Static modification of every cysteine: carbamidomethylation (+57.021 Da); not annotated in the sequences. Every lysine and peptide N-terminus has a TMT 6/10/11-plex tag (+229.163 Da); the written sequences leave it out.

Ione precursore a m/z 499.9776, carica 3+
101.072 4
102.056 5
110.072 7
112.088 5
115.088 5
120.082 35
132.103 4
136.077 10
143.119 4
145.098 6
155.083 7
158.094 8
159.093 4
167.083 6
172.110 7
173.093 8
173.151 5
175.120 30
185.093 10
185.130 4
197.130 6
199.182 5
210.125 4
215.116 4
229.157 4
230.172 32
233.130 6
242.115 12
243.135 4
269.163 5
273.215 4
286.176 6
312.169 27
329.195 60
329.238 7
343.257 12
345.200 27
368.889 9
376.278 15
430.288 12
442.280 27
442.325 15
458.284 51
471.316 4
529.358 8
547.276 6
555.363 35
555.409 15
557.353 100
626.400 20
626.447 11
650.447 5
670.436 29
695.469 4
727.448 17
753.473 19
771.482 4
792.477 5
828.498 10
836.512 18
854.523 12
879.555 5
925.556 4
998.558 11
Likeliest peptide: DIVITTALIPGR - very high, 99%
Precursor error: -1.3 ppm
Share of listed intensity explained: 66%
Bond coverage: 10 of 11
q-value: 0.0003
Observed mass: 1496.911 Da
Order not shown by the fragments: P10-G11
Marked peaks:
101.072 4 "?"
102.056 5 "?"
110.072 7 "?"
112.088 5 "imm R-NH3"
115.088 5 "?"
120.082 35 "?"
132.103 4 "?"
136.077 10 "?"
143.119 4 "?"
145.098 6 "int TA-CO"
155.083 7 "int PG"
158.094 8 "y1-NH3"
159.093 4 "?"
167.083 6 "?"
172.110 7 "?"
173.093 8 "int TA"
173.151 5 "?"
175.120 30 "y1"
185.093 10 "?"
185.130 4 "int AL"
197.130 6 "?"
199.182 5 "?"
210.125 4 "?"
215.116 4 "y2-NH3"
229.157 4 "?"
230.172 32 "tag ion"
233.130 6 "?"
242.115 12 "?"
243.135 4 "?"
269.163 5 "?"
273.215 4 "?"
286.176 6 "int TAL"
312.169 27 "y3-NH3"
329.195 60 "y3"
329.238 7 "?"
343.257 12 "?"
345.200 27 "b1"
368.889 9 "?"
376.278 15 "?"
430.288 12 "a2"
442.280 27 "y4"
442.325 15 "?"
458.284 51 "b2"
471.316 4 "?"
529.358 8 "a3"
547.276 6 "?"
555.363 35 "y5"
555.409 15 "?"
557.353 100 "b3"
626.400 20 "y6"
626.447 11 "?"
650.447 5 "?"
670.436 29 "b4"
695.469 4 "?"
727.448 17 "y7"
753.473 19 "b5-H2O"
771.482 4 "b5"
792.477 5 "?"
828.498 10 "y8"
836.512 18 "?"
854.523 12 "b6-H2O"
879.555 5 "?"
925.556 4 "b7-H2O"
998.558 11 "?"

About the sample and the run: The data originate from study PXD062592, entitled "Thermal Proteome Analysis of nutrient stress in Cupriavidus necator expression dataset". The sample was obtained from Cupriavidus necator H16. Sample details: strain: H16; material: cells. Proteins were subjected to digestion with trypsin. Source instrument: Q Exactive. The peak lists were processed by MaxQuant, which moves fragments of known charge to their 1+ m/z.